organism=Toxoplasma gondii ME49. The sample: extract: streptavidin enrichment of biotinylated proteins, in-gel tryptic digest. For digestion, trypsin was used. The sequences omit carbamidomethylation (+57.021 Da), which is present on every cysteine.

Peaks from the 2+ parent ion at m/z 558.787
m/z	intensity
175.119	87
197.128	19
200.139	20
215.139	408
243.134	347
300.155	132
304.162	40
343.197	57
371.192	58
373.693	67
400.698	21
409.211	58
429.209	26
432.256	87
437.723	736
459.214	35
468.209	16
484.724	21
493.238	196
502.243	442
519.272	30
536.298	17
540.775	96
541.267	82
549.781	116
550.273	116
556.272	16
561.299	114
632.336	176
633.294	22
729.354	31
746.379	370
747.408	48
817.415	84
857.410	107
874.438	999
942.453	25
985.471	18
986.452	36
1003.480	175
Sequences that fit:
- LEGANAEKER, 0.99
PTMs: none | Chemical formula: C45H77N15O18 | Explained intensity: 93% | Bond coverage: 9 of 9 | Observed mass: 1115.559 Da | Residues the ladder does not order: none
Ions assigned: 175.12 = y1+, 215.14 = a2+, 243.13 = b2+, 300.16 = b3+, 304.16 = y2+, 343.20 = a4+, 371.19 = b4+, 373.69 = y6++, 400.70 = y7-NH3++, 409.21 = y7++, 429.21 = y8-NH3++, 432.26 = y3+, 437.72 = y8++, 468.21 = b5-NH3+, 493.24 = y9-H2O++, 502.24 = y9++, 549.78 = parent-H2O++, 550.27 = parent-NH3++, 556.27 = b6+, 561.30 = y4+, 632.34 = y5+, 729.35 = y6-NH3+, 746.38 = y6+, 817.42 = y7+, 857.41 = y8-NH3+, 874.44 = y8+, 942.45 = b9+, 985.47 = y9-H2O+, 986.45 = y9-NH3+, 1003.48 = y9+